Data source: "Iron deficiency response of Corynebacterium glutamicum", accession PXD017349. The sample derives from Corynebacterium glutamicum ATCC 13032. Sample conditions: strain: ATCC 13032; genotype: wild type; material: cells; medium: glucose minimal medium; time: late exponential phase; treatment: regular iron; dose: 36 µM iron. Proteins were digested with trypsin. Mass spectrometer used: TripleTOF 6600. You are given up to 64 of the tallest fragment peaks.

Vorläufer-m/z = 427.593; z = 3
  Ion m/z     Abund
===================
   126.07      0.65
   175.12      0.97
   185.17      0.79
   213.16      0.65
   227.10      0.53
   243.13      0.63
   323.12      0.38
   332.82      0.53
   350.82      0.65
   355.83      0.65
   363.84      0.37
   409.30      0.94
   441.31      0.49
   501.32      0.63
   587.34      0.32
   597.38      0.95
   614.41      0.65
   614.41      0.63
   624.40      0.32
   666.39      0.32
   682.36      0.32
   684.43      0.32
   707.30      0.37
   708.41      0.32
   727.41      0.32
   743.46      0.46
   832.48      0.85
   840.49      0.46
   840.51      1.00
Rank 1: VLEVPELGIRR 0.99
Calculated monoisotopic mass: 1279.7612 Da
Matched intensity: 26%
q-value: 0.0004
Precursor neutral mass: 1279.757 Da
Labelled peaks:
213.16 b2
501.32 y4
597.38 y5-17
614.41 y5
743.46 y6
840.51 y7